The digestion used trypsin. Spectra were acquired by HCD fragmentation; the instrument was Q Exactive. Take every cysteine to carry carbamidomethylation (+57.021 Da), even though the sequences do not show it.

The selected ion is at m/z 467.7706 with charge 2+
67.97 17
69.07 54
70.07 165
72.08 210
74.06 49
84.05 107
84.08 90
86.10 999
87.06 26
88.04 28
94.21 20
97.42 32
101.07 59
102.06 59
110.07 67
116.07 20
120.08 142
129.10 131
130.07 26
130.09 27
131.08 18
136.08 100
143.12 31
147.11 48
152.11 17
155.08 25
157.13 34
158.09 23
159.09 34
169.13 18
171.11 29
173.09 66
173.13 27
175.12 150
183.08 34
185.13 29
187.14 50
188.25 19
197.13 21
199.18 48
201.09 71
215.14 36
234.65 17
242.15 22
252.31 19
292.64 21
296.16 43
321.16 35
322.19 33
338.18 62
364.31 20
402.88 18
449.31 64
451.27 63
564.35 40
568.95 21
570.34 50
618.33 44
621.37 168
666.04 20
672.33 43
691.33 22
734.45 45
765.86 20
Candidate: EALGLLYR (99%)
Mods: none
Calculated mass: 933.5284 Da
Error: -1.8 ppm
Bond coverage: 6 of 7
Peak assignments:
- 175.12: y1 +R
- 338.18: y2 +Y
- 451.27: y3 +L
- 564.35: y4 +L
- 621.37: y5 +G
- 734.45: y6 +L
- 201.09: b2 +EA
- 158.09: y1-NH3
- 321.16: y2-NH3
- 183.08: b2-H2O
- 296.16: b3-H2O
- 102.06: a1
- 173.09: a2
- 143.12: int(LG-CO)
- 157.13: int(AL-CO)
- 171.11: int(LG)
- 185.13: int(AL)
- 242.15: int(ALG)
- 84.05: E-H2O immonium
- 86.10: L/I immonium
- 136.08: Y immonium